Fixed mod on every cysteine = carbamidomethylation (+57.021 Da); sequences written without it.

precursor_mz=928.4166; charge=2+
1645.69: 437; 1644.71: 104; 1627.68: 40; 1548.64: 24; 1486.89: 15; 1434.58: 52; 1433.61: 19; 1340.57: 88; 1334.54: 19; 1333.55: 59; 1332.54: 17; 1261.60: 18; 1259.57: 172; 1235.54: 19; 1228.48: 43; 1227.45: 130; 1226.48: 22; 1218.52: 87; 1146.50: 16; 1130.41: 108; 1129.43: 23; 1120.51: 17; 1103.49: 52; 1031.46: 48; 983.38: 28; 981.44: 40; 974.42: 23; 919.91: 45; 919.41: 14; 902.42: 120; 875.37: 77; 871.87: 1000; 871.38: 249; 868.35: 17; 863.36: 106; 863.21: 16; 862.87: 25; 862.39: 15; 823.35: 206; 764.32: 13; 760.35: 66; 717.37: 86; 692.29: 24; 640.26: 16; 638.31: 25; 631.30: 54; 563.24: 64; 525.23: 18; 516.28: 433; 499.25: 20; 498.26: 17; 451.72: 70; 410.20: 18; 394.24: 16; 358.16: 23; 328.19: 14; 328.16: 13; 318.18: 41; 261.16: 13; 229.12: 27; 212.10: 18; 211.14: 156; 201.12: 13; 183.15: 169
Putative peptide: LPPNTN[Deamidated]DEVDEDPTGNK
Conf.: 85%
Also possible: LPPN[Deamidated]TNDEVDEDPTGNK (prob. 15%)
Modifications: deamidation on N6 | Formula: C76H118N20O34 | Error: +3.6 ppm | Matched intensity: 69% | Source protein: Splicing factor 3B subunit 3 (SF3B3, Q15393) | Position in protein: 1058-1074 | Observed mass: 1854.819 Da | Order not fixed by the main ion series: P13-T14, N16-K17
Ions assigned for the first candidate:
1645.69: 437 [y15]; 1644.71: 104 [?]; 1627.68: 40 [y15-H2O]; 1548.64: 24 [y14]; 1486.89: 15 [?]; 1434.58: 52 [y13]; 1433.61: 19 [?]; 1340.57: 88 [b12]; 1334.54: 19 [?]; 1333.55: 59 [y12]; 1332.54: 17 [?]; 1261.60: 18 [?]; 1259.57: 172 [?]; 1235.54: 19 [?]; 1228.48: 43 [?]; 1227.45: 130 [?]; 1226.48: 22 [?]; 1218.52: 87 [y11]; 1146.50: 16 [?]; 1130.41: 108 [?]; 1129.43: 23 [?]; 1120.51: 17 [?]; 1103.49: 52 [y10]; 1031.46: 48 [?]; 983.38: 28 [?]; 981.44: 40 [b9]; 974.42: 23 [y9]; 919.91: 45 [p-NH3++]; 919.41: 14 [p-H2O++]; 902.42: 120 [?]; 875.37: 77 [y8]; 871.87: 1000 [y16++]; 871.38: 249 [?]; 868.35: 17 [?]; 863.36: 106 [y16-NH3++]; 863.21: 16 [?]; 862.87: 25 [y16-H2O++]; 862.39: 15 [?]; 823.35: 206 [y15++]; 764.32: 13 [?]; 760.35: 66 [y7]; 717.37: 86 [?]; 692.29: 24 [?]; 640.26: 16 [int(PPNTN[Deamidated]D)]; 638.31: 25 [b6]; 631.30: 54 [y6]; 563.24: 64 [?]; 525.23: 18 [int(PPNTN[Deamidated])]; 516.28: 433 [y5]; 499.25: 20 [y5-NH3]; 498.26: 17 [y5-H2O]; 451.72: 70 [?]; 410.20: 18 [int(PPNT)]; 394.24: 16 [?]; 358.16: 23 [?]; 328.19: 14 [?]; 328.16: 13 [?]; 318.18: 41 [y3]; 261.16: 13 [y2]; 229.12: 27 [int(EV)]; 212.10: 18 [int(PN)]; 211.14: 156 [b2]; 201.12: 13 [int(EV-CO)]; 183.15: 169 [a2]

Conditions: The sample originates from Homo sapiens. Sample conditions: run type: fraction series; material: cell lysate tryptic digest; method: 2D SCX-RP UHPLC-MS/MS, short gradients; fraction: SCX 5 mM salt step. Enzymatic digestion was performed using trypsin. Which fragmentation method? HCD.